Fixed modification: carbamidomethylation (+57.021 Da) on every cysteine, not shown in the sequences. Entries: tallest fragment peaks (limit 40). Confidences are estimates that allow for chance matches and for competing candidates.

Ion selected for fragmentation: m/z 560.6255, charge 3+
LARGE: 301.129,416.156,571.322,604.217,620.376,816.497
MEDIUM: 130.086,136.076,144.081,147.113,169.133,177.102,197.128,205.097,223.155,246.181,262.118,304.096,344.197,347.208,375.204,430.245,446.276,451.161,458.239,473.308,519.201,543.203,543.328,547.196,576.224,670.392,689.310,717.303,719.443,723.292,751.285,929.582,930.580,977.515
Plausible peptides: {"FGMDYHIPVFGGIVK": "99%"}
Molecular formula: C81H118N18O19S
Mass error: +0.3 ppm
Intensity explained: 69%
Cleavages seen: 9 of 14
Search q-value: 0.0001
Taxon: Cajanus cajan
Measured neutral mass: 1678.855 Da
Fragment ions: 130.086 (y1-NH3) | 136.076 (imm. Y) | 147.113 (y1) | 169.133 (PV-CO internal) | 177.102 (a2) | 197.128 (PV internal) | 205.097 (b2) | 246.181 (y2) | 262.118 (FGG internal) | 301.129 (YH internal) | 304.096 (GMD internal) | 344.197 (PVF internal) | 375.204 (FGGI internal) | 416.156 (DYH internal) | 451.161 (b4) | 458.239 (PVFGG internal) | 473.308 (y5) | 547.196 (MDYH internal) | 571.322 (PVFGGI internal) | 620.376 (y6) | 719.443 (y7) | 723.292 (a6) | 751.285 (b6) | 816.497 (y8) | 929.582 (y9)

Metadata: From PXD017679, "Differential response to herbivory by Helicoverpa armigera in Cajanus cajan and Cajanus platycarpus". Sample source (organism): Cajanus cajan. Recorded for this sample: material: leaf. Protein cleavage by trypsin. Spectra were acquired on Q Exactive HF.